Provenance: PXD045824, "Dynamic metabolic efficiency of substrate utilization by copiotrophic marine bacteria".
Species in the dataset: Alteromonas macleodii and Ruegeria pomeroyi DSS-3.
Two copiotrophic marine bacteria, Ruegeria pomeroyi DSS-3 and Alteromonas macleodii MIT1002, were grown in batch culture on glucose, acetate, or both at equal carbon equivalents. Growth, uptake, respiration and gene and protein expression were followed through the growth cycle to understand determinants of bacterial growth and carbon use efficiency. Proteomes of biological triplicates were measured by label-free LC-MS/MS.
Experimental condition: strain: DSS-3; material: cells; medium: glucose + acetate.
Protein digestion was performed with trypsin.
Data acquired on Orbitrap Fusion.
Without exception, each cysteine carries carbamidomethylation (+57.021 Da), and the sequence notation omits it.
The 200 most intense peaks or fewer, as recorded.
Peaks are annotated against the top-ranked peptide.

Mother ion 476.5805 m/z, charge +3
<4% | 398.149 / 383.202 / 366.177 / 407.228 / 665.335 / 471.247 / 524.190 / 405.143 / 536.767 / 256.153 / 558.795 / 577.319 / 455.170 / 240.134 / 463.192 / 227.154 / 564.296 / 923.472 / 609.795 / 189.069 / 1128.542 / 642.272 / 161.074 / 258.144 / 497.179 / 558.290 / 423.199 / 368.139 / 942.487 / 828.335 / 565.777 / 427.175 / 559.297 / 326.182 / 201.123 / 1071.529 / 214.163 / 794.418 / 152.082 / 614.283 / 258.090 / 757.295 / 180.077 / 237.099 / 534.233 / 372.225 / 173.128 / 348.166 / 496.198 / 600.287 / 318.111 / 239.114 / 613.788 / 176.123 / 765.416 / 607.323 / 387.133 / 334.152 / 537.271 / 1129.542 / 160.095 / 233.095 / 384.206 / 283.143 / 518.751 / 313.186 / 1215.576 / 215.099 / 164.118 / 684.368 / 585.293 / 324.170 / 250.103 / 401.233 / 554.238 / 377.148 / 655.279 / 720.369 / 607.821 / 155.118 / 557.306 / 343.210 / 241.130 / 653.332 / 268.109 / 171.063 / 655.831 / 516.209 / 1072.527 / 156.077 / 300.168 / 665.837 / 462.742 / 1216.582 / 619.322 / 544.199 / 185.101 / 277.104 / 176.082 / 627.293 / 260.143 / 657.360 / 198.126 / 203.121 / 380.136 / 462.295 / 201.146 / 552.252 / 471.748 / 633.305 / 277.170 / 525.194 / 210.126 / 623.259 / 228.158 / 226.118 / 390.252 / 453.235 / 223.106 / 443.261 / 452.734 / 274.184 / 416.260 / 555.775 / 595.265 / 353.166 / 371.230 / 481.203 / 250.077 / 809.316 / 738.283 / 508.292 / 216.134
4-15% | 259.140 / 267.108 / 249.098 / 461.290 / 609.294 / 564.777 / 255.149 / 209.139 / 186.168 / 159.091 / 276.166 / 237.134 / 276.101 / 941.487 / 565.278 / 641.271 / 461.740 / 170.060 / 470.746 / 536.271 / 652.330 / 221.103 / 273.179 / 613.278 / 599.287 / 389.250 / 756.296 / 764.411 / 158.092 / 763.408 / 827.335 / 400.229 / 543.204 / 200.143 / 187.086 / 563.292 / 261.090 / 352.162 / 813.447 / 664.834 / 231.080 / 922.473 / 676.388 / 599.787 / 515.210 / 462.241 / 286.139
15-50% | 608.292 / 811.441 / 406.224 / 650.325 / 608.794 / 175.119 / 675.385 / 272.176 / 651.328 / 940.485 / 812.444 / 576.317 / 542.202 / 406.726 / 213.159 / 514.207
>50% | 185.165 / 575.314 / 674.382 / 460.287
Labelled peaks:
175.119,y1
276.166,y2
389.250,y3
460.287,y4
575.314,y5
674.382,y6
811.441,y7
406.224,y7 2+
940.485,y8
470.746,y8 2+
1071.529,y9
536.271,y9 2+
1128.542,y10
564.777,y10 2+
1215.576,y11
608.292,y11 2+
664.834,y12 2+
213.159,b2
158.092,y1-NH3
259.140,y2-NH3
372.225,y3-NH3
443.261,y4-NH3
557.306,y5-H2O
558.290,y5-NH3
657.360,y6-NH3
794.418,y7-NH3
922.473,y8-H2O
461.740,y8-H2O 2+
555.775,y10-H2O 2+
655.831,y12-H2O 2+
599.287,b6-H2O
185.165,a2
161.074,int(GM-CO)
173.128,int(IS-CO)
189.069,int(GM)
201.123,int(IS)
209.139,int(HV-CO)
233.095,int(ME-CO)
237.134,int(HV)
239.114,int(EH-CO)
240.134,int(ISG-H2O)
249.098,int(EH-H2O)
258.090,int(SGM-H2O)
258.144,int(ISG)
261.090,int(ME)
267.108,int(EH)
276.101,int(SGM)
286.139,int(VDA)
318.111,int(GME)
348.166,int(EHV-H2O)
352.162,int(HVD)
366.177,int(EHV)
380.136,int(MEH-H2O)
398.149,int(MEH)
405.143,int(SGME)
423.199,int(HVDA)
455.170,int(GMEH)
481.203,int(EHVD)
176.123,y1 isotope
186.168,a2 isotope
214.163,b2 isotope
250.103,int(EH-H2O) isotope
260.143,y2-NH3 isotope
268.109,int(EH) isotope
277.104,int(SGM) isotope
277.170,y2 isotope
353.166,int(HVD) isotope
390.252,y3 isotope
406.726,y7 2+ isotope
407.228,y7 2+ 2nd isotope
461.290,y4 isotope
462.241,y8-H2O 2+ isotope
462.295,y4 2nd isotope
462.742,y8-H2O 2+ 2nd isotope
471.247,y8 2+ isotope
471.748,y8 2+ 2nd isotope
565.278,y10 2+ isotope
565.777,y10 2+ 2nd isotope
576.317,y5 isotope
577.319,y5 2nd isotope
600.287,b6-H2O isotope
608.794,y11 2+ isotope
609.294,y11 2+ 2nd isotope
609.795,y11 2+ 3rd isotope
665.335,y12 2+ isotope
665.837,y12 2+ 2nd isotope
675.385,y6 isotope
676.388,y6 2nd isotope
812.444,y7 isotope
813.447,y7 2nd isotope
923.472,y8-H2O isotope
941.487,y8 isotope
942.487,y8 2nd isotope
1072.527,y9 isotope
1129.542,y10 isotope
1216.582,y11 isotope
Interpretation: VISGMEHVDAITR (prob. 0.99)
Chemical formula: C60H102N18O20S | Theoretical neutral mass: 1426.7238 Da | Error: -2.9 ppm | Explained intensity: 71% | Bonds covered: 12 of 12 | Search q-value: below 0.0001 | From protein: Peptidyl-prolyl cis-trans isomerase (SPO2234, Q5LR95) | Position in protein: 137-149 | Measured neutral mass: 1426.720 Da | Residues whose order the peaks leave open: none
Likely also present: WISYGPAR (2+, m/z 475.25): b2 300.168, y3 343.210, y4 400.229, y5 563.292, y6 650.325, y7 763.408